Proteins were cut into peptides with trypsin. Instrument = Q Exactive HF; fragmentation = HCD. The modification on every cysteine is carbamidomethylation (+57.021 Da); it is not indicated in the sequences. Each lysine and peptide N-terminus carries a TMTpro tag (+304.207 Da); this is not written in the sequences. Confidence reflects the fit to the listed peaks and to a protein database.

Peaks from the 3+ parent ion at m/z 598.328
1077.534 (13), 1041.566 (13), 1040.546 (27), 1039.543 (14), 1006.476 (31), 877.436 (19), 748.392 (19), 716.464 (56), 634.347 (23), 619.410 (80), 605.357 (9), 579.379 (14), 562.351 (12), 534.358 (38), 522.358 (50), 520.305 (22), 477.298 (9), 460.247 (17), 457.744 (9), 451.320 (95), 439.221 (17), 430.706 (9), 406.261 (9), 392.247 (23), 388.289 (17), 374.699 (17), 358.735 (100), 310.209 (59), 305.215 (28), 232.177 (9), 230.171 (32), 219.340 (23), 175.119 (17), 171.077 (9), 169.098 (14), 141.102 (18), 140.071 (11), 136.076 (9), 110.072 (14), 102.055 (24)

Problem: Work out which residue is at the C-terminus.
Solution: Lysine (K)

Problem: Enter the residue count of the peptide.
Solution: The peptide is 11 residues long.

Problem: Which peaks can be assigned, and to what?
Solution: 451.320 [y1 +K], 522.358 [y2 +A], 619.410 [y3 +P], 310.209 [y3++], 716.464 [y4 +P], 358.735 [y4++], 392.247 [b1 +S], 520.305 [b2 +Q], 634.347 [b3 +N], 748.392 [b4 +N], 877.436 [b5 +E], 1006.476 [b6 +E], 141.102 [int. AP-CO], 169.098 [int. AP], 102.055 [E immonium], 305.215 [whole tag]

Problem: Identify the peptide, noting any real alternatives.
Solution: SQNNEEAPPAK
Assignment confidence: almost certain

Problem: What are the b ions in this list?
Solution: b1, b2, b3, b4, b5 and b6.

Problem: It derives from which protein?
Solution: F16A14.27 (Q9LMF3), residues 19 to 29; number of other genes with the same peptide: 1.